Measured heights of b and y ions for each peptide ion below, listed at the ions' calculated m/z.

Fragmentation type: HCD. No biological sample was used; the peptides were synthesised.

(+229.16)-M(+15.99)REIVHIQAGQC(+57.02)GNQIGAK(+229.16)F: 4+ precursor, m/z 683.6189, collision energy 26
166.086 = 0.02 y1
382.747 = 0.04 y5++
503.612 = 0.02 b11+++
506.284 = 0.04 b6++
523.344 = 0.11 y2
556.955 = 0.04 b12+++
562.826 = 0.05 b7++
575.962 = 0.02 b13+++
594.381 = 0.09 y3
613.977 = 0.24 b14+++
619.991 = 0.22 y15+++
626.855 = 0.07 b8++
651.403 = 1.00 y4
656.663 = 0.73 b15+++
662.374 = 0.13 b9++
690.885 = 0.04 b10++
694.358 = 0.07 b16+++
713.365 = 0.02 b17+++
754.914 = 0.13 b11++
764.487 = 0.16 y5
834.929 = 0.04 b12++
863.440 = 0.05 b13++
892.545 = 0.02 y6
920.461 = 0.11 b14++
984.491 = 0.15 b15++

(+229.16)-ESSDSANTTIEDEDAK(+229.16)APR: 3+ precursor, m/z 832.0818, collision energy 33
175.119 = 0.05 y1
272.172 = 0.13 y2
343.209 = 0.09 y3
350.737 = 0.04 y4++
359.213 = 0.17 b1
386.256 = 1.00 y5++
443.769 = 0.15 y6++
446.245 = 0.06 b2
508.290 = 0.74 y7++
533.277 = 0.03 b3
565.804 = 0.18 y8++
630.325 = 0.05 y9++
648.304 = 0.33 b4
686.867 = 0.06 y10++
700.467 = 0.02 y4
735.336 = 0.08 b5
737.391 = 0.06 y11++
771.504 = 0.09 y5
787.915 = 0.05 y12++
806.373 = 0.14 b6
844.936 = 0.04 y13++
880.455 = 0.03 y14++
886.531 = 0.04 y6
920.416 = 0.09 b7
923.971 = 0.20 y15++
981.484 = 0.02 y16++
1015.573 = 0.04 y7
1021.464 = 0.04 b8
1025.000 = 0.03 y17++
1068.516 = 0.07 y18++
1076.518 = 0.05 b16++
1112.037 = 0.05 b17++
1122.511 = 0.06 b9
1130.600 = 0.05 y8
1160.563 = 0.07 b18++
1235.595 = 0.01 b10
1259.643 = 0.09 y9
1364.638 = 0.02 b11
1372.727 = 0.03 y10
1479.665 = 0.06 b12
1723.734 = 0.02 b14

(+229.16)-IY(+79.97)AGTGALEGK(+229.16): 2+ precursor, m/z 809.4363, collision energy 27
343.254 = 0.55 b1
376.276 = 0.17 y1
433.297 = 1.00 y2
562.340 = 0.37 y3
586.284 = 0.17 b2
657.321 = 0.19 b3
675.424 = 0.26 y4
714.343 = 0.11 b4
746.461 = 0.11 y5
803.482 = 0.23 y6
815.390 = 0.13 b5
904.530 = 0.15 y7
943.449 = 0.12 b7
961.552 = 0.20 y8
1032.589 = 0.12 y9
1056.533 = 0.18 b8
1185.575 = 0.28 b9
1242.597 = 0.09 b10
1275.618 = 0.27 y10

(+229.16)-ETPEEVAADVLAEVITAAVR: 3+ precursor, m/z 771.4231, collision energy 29
175.119 = 0.13 y1
274.187 = 0.11 y2
345.224 = 0.16 y3
416.262 = 0.25 y4
460.260 = 0.08 b2
517.309 = 0.32 y5
630.393 = 0.56 y6
686.356 = 0.15 b4
729.462 = 0.42 y7
815.398 = 0.73 b5
858.504 = 0.60 y8
914.467 = 0.42 b6
929.541 = 1.00 y9
985.504 = 0.15 b7
1042.625 = 0.63 y10
1056.541 = 0.08 b8
1141.694 = 0.07 y11
1171.568 = 0.51 b9
1256.721 = 0.20 y12
1270.636 = 0.19 b10
1327.758 = 0.08 y13

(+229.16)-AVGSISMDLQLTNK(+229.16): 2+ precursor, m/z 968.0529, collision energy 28
301.207 = 0.71 b1
376.276 = 0.47 y1
400.276 = 0.79 b2
457.297 = 0.23 b3
490.319 = 0.45 y2
544.329 = 0.47 b4
591.366 = 0.60 y3
657.413 = 0.63 b5
704.450 = 0.37 y4
744.445 = 0.23 b6
817.953 = 0.06 y13++
832.509 = 0.30 y5
875.486 = 0.18 b7
945.593 = 1.00 y6
990.513 = 0.91 b8
1060.620 = 0.20 y7
1103.597 = 0.18 b9
1191.661 = 0.11 y8
1231.655 = 0.19 b10
1278.693 = 0.35 y9
1344.740 = 0.14 b11
1391.777 = 0.07 y10
1445.787 = 0.06 b12
1478.809 = 0.05 y11
1535.830 = 0.14 y12
1559.830 = 0.05 b13
1634.898 = 0.06 y13

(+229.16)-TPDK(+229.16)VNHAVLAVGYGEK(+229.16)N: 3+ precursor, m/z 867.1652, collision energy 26
331.218 = 0.16 b1
450.781 = 0.02 b4++
490.319 = 0.11 y2
498.272 = 0.01 y7++
500.316 = 0.04 b5++
543.298 = 0.16 b3
557.337 = 0.09 b6++
619.361 = 0.05 y3
625.867 = 0.30 b7++
661.385 = 0.75 b8++
675.385 = 0.01 y11++
676.383 = 0.30 y4
710.919 = 0.94 b9++
743.914 = 0.02 y12++
767.461 = 0.81 b10++
800.936 = 0.02 y13++
802.980 = 1.00 b11++
839.446 = 0.22 y5
852.514 = 0.93 b12++
881.025 = 0.29 b13++
896.468 = 0.63 y6
962.556 = 0.18 b14++
991.067 = 0.04 b15++
995.536 = 0.25 y7
1029.099 = 0.10 y15++
1055.589 = 0.03 b16++
1066.573 = 0.22 y8
1113.667 = 0.02 b6
1135.139 = 0.06 y17++
1179.657 = 0.17 y9
1278.725 = 0.08 y10
1349.763 = 0.04 y11

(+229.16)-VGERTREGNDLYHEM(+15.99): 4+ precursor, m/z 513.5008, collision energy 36
166.053 = 0.23 y1
295.096 = 0.04 y2
310.189 = 0.01 b6+++
329.239 = 0.02 b1
336.206 = 0.02 b4++
353.203 = 0.01 b7+++
386.260 = 0.02 b2
410.225 = 0.03 b9+++
432.155 = 0.04 y3
448.567 = 0.87 b10+++
464.780 = 0.01 b6++
486.262 = 0.45 b11+++
515.303 = 0.04 b3
529.301 = 0.01 b7++
540.616 = 1.00 b12+++
557.812 = 0.02 b8++
586.302 = 0.37 b13+++
595.218 = 0.03 y4
614.833 = 0.02 b9++
629.317 = 0.10 b14+++
672.347 = 0.37 b10++
728.889 = 0.22 b11++
810.421 = 0.32 b12++

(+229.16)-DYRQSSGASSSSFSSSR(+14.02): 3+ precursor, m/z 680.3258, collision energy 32
189.135 = 0.17 y1
276.167 = 0.06 y2
332.684 = 0.08 b3++
345.197 = 0.63 b1
396.714 = 0.06 b4++
450.231 = 0.11 y4
512.256 = 0.08 b7++
547.775 = 0.06 b8++
597.299 = 0.06 y5
634.807 = 0.07 b10++
678.323 = 0.10 b11++
684.331 = 0.54 y6
721.839 = 0.26 b12++
771.363 = 0.13 y7
795.373 = 0.12 b13++
838.889 = 0.12 b14++
847.890 = 1.00 y16++
858.395 = 0.13 y8
882.405 = 0.06 b15++
925.921 = 0.07 b16++
945.427 = 0.09 y9
1073.486 = 0.08 y11